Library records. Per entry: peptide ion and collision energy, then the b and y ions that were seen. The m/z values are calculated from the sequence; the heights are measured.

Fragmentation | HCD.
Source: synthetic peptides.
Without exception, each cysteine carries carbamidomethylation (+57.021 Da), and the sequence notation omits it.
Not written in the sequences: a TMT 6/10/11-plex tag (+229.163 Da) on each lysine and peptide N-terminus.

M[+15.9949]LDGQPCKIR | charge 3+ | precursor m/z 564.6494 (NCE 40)
* 175.119 | 45.00 <y1+>
* 288.203 | 6.00 <y2+>
* 323.234 | 5.00 <y3++>
* 377.206 | 9.00 <b1+>
* 451.776 | 28.00 <y5++>
* 490.290 | 7.00 <b2+>
* 515.805 | 3.00 <y6++>
* 544.316 | 100.00 <y7++>
* 601.829 | 16.00 <y8++>
* 605.317 | 8.00 <b3+>
* 645.461 | 2.00 <y3+>
* 658.371 | 18.01 <y9++>
* 662.338 | 6.00 <b4+>
* 702.873 | 2.00 <b8++>
* 759.415 | 1.00 <b9++>
* 790.397 | 3.00 <b5+>
* 805.492 | 4.00 <y4+>
* 902.544 | 35.01 <y5+>
* 1030.603 | 2.00 <y6+>
* 1087.624 | 6.00 <y7+>
* 1202.651 | 5.00 <y8+>

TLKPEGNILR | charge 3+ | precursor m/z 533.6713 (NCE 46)
* 175.119 | 100.00 <y1+>
* 288.203 | 11.00 <y2+>
* 331.218 | 40.99 <b1+>
* 401.287 | 43.99 <y3+>
* 444.302 | 25.00 <b2+>
* 514.331 | 24.00 <b5++>
* 515.330 | 4.00 <y4+>
* 542.842 | 26.00 <b6++>
* 572.352 | 38.99 <y5+>
* 578.356 | 6.00 <y8++>
* 599.863 | 60.99 <b7++>
* 634.898 | 5.00 <y9++>
* 701.394 | 5.00 <y6+>
* 798.447 | 50.98 <y7+>
* 801.560 | 3.00 <b3+>
* 1198.720 | 3.00 <b7+>

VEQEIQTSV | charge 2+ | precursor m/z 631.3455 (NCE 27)
* 118.086 | 5.00 <y1+>
* 205.118 | 37.01 <y2+>
* 306.166 | 26.00 <y3+>
* 329.239 | 4.00 <b1+>
* 434.225 | 9.00 <y4+>
* 458.281 | 4.00 <b2+>
* 586.340 | 10.00 <b3+>
* 715.382 | 85.01 <b4+>
* 828.466 | 100.00 <b5+>
* 956.525 | 62.99 <b6+>
* 1057.573 | 21.00 <b7+>

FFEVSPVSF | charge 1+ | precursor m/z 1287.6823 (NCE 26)
* 377.239 | 6.00 <b1+>
* 449.239 | 4.00 <y4+>
* 524.307 | 7.00 <b2+>
* 536.271 | 3.00 <y5+>
* 653.350 | 38.99 <b3+>
* 752.418 | 60.01 <b4+>
* 839.450 | 100.00 <b5+>
* 911.451 | 3.00 <y8+>
* 936.503 | 2.00 <b6+>
* 1035.571 | 34.01 <b7+>
* 1122.603 | 25.00 <b8+>